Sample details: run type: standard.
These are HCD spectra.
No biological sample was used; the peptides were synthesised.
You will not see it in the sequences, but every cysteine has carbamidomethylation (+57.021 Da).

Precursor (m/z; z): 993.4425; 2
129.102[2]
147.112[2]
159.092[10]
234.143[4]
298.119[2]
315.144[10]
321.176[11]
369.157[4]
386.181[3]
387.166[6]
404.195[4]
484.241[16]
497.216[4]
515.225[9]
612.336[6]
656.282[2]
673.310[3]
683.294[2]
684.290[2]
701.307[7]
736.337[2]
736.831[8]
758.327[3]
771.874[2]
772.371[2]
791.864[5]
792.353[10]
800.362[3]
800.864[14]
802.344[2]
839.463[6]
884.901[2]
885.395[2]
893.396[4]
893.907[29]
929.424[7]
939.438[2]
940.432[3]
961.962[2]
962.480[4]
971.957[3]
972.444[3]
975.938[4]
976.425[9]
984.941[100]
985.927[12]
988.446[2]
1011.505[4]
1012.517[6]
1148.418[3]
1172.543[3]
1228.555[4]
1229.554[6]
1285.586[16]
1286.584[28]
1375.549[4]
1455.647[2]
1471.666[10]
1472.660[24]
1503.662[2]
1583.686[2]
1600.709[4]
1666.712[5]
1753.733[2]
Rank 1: EAWQWGGCGDNLKYSSK
Confidence: 0.99
Modified residues: only the fixed ones
Molecular formula: C87H124N24O28S
Matched intensity: 53%
Measured neutral mass: 1984.870 Da
What each peak is:
  129.102 y1-H2O
  147.112 y1
  159.092 Imm-W
  234.143 y2
  315.144 int WQ
  321.176 y3
  369.157 b3-H2O
  386.181 int AWQ
  387.166 b3
  484.241 y4
  497.216 b4-H2O
  515.225 b4
  612.336 y5
  673.310 a5
  683.294 b5-H2O
  701.307 b5
  736.337 y13++
  758.327 b6
  800.362 y14++
  839.463 y7
  884.901 y15-NH3++
  885.395 y15-NH3++ isotope
  893.396 y15++
  984.941 parent-NH3++
  1011.505 y9
  1228.555 y11
  1285.586 y12
  1471.666 y13